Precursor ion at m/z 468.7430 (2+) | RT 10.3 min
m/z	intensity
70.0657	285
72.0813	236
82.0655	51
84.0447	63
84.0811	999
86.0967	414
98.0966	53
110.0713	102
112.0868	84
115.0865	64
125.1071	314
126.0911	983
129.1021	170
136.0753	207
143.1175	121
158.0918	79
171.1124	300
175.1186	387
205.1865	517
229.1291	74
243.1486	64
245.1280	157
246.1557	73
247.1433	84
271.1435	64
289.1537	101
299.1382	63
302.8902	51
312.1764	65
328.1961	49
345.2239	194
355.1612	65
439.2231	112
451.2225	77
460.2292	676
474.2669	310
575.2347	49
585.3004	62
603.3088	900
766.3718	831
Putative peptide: (ac)-KYEEVAR
Certainty: strong
Other candidates: -
PTMs: acetylation on the N-terminus
Molecular formula: C41H65N11O14
Calculated mass: 935.4712 Da
Explained intensity: 60%
Bond coverage: 6 of 6
Neutral mass: 935.471 Da
What each peak is:
175.1186 y1
246.1557 y2
345.2239 y3
474.2669 y4
603.3088 y5
766.3718 y6
171.1124 b1
158.0918 y1-NH3
229.1291 y2-NH3
328.1961 y3-NH3
585.3004 y5-H2O
575.2347 b4-NH3
143.1175 a1
460.2292 p-NH3^2+
72.0813 V immonium
84.0447 E-H2O immonium
84.0811 K-NH3 immonium
112.0868 R-NH3 immonium
136.0753 Y immonium

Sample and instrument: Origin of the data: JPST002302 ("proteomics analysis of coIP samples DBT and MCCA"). Taxon: Mus musculus. Proteins were proteolysed with trypsin. Setup: Q Exactive, HCD.